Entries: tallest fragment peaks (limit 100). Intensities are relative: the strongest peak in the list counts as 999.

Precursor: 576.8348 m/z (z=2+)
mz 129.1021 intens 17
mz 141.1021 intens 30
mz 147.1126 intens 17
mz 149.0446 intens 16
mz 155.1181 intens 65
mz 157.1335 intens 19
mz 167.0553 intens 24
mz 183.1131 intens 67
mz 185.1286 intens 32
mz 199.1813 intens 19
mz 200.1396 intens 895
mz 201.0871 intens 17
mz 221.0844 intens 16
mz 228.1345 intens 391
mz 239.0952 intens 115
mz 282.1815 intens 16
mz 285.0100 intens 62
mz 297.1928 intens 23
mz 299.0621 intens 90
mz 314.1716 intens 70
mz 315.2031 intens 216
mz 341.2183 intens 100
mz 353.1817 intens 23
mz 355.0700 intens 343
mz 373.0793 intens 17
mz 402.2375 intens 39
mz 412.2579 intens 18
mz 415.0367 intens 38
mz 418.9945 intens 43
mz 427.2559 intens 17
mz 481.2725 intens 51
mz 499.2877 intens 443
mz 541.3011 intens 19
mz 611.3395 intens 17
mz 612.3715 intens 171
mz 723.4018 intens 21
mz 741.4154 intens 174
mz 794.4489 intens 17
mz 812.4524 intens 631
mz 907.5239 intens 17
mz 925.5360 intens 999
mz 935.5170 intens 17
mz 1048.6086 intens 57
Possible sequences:
1) NIIAELPSPAK (99%)
Modifications: none
Precursor error: +0.0 ppm
Matched intensity: 81%
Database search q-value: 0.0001
Residues the ladder does not order: N1-I2
Peak identities: y9 925.5360 | a2 200.1396 | y8 812.4524 | y5 499.2877 | b2 228.1345 | y3 315.2031 | y7 741.4154 | y6 612.3715 | b3 341.2183 | int. IAE 314.1716 | y5-H2O 481.2725 | y4 402.2375 | int. IA 185.1286 | y3-H2O 297.1928 | int. PSPA 353.1817 | y7-H2O 723.4018 | int. IA-CO 157.1335 | b5 541.3011 | b4 412.2579 | y1 147.1126 | int. IIAE 427.2559 | y1-H2O 129.1021 | y8-H2O 794.4489 | int. AE 201.0871 | b9 935.5170 | y9-H2O 907.5239

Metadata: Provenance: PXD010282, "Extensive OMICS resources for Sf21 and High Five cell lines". Species in the dataset: Spodoptera frugiperda and Trichoplusia ni. The sample: strain: High Five; material: cells; extract: tryptic peptides, high pH reversed-phase prefractionated; method: MaxQuant Andromeda peak list, HCD FTMS. Proteolytic enzyme: trypsin. Note that fragments of known charge are reported as if singly charged.